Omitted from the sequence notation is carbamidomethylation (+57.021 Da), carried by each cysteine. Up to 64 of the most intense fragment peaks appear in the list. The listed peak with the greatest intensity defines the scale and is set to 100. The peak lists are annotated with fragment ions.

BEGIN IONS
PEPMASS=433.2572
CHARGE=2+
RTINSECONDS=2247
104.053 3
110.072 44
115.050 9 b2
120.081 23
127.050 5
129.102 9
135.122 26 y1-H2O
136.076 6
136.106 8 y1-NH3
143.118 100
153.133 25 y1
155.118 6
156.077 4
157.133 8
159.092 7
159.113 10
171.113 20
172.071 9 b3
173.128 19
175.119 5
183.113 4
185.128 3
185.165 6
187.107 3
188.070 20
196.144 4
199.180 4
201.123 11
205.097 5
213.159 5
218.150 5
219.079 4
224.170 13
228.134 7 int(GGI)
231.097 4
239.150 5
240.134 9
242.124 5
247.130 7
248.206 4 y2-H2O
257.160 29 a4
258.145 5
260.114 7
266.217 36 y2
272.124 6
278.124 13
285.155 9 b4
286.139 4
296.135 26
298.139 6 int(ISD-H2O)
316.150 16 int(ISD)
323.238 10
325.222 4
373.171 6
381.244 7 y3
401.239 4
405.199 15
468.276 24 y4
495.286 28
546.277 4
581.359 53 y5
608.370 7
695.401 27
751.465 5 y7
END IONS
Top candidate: GGGIISDLK(+6)
ID confidence: high, 99%
Mods: a heavy SILAC label on K9
Chemical formula: C31[13C]6H66N10O13
Mass error: -1.6 ppm
Cleavages seen: 7 of 8
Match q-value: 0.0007
Protein: CD177 antigen (Cd177, Q8R2S8)
Location: 544-552
Organism: Mus musculus
Neutral mass: 864.500 Da
Order not fixed by the main ion series: none

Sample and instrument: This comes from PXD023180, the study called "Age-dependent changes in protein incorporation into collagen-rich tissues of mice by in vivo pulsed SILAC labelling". Taxon: Mus musculus. Digestion of the proteins employed trypsin. The fragments were produced by HCD.